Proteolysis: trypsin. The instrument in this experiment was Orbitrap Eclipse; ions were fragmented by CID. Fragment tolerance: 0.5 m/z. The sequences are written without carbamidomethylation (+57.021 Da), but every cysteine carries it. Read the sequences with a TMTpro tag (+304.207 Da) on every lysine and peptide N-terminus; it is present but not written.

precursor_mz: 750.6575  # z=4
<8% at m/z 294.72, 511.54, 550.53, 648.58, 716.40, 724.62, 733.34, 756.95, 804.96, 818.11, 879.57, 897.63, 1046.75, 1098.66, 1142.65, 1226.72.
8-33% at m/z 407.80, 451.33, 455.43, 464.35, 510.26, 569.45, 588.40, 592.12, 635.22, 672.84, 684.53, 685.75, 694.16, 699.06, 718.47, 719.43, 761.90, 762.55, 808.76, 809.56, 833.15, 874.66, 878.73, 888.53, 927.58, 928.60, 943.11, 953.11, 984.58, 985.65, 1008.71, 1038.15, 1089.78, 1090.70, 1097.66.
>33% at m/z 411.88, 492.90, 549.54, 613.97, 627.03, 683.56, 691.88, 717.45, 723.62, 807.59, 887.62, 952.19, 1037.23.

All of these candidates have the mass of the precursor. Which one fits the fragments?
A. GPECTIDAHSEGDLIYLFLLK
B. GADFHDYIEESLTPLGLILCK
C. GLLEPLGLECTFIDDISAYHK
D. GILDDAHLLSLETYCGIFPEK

Choose C, GLLEPLGLECTFIDDISAYHK. b and y ions matched: 5 for A, 6 for B, 26 for C and 6 for D.

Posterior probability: 99%
Marked peaks: 411.88 -> y(4)^2+, 451.33 -> y(1), 455.43 -> y(5)^2+, 549.54 -> b(8)^2+, 569.45 -> y(7)^2+, 588.40 -> y(2) or b(3), 592.12 -> y(12)^3+, 627.03 -> y(8)^2+, 635.22 -> y(13)^3+, 672.84 -> y(14)^3+, 683.56 -> y(9)^2+, 691.88 -> y(15)^3+, 694.16 -> b(10)^2+, 717.45 -> b(4), 718.47 -> b(4) iso1, 733.34 -> y(3)-H2O, 756.95 -> y(10)^2+, 761.90 -> y(17)^3+, 804.96 -> y(18)^3+, 807.59 -> y(11)^2+, 818.11 -> b(12)^2+, 874.66 -> b(13)^2+, 887.62 -> y(12)^2+, 927.58 -> b(6), 928.60 -> b(6) iso1, 943.11 -> y(13)-H2O^2+, 952.19 -> y(13)^2+, 984.58 -> b(7), 985.65 -> b(7) iso1, 1008.71 -> y(14)^2+, 1037.23 -> y(15)^2+, 1089.78 -> b(17)^2+, 1097.66 -> b(8), 1098.66 -> b(8) iso1, 1226.72 -> b(9)